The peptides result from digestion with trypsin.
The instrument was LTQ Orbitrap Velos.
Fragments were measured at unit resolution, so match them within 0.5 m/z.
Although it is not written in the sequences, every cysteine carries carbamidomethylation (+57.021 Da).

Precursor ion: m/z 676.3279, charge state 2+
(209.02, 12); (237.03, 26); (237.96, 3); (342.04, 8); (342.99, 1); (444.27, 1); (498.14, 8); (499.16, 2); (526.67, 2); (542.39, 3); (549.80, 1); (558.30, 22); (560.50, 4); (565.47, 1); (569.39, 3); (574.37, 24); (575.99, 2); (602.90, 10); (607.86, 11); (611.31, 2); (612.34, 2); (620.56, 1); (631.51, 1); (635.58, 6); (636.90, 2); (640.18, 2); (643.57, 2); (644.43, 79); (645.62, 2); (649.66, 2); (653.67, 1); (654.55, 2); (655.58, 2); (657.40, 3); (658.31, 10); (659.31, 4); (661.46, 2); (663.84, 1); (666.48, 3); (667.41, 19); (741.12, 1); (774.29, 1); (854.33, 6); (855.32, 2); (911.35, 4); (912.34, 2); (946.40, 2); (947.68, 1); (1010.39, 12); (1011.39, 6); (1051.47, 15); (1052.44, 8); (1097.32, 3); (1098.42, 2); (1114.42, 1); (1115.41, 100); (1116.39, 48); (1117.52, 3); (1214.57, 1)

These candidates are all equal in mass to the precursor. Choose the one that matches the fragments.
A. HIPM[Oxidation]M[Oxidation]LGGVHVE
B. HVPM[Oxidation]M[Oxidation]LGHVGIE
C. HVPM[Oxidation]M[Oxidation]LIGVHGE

Answer: C, HVPM[Oxidation]M[Oxidation]LIGVHGE.

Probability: 0.98
Peak assignments: 342.04: y3, 498.14: y5, 611.31: y6, 1115.41: y10, 558.30: y10^2+, 607.86: y11^2+, 237.03: b2, 854.33: b7, 911.35: b8, 1010.39: b9, 574.37: b10^2+, 602.90: b11^2+, 209.02: a2, 667.41: parent-18^2+, 499.16: y5 isotope, 855.32: b7 isotope, 912.34: b8 isotope, 1011.39: b9 isotope, 1116.39: y10 isotope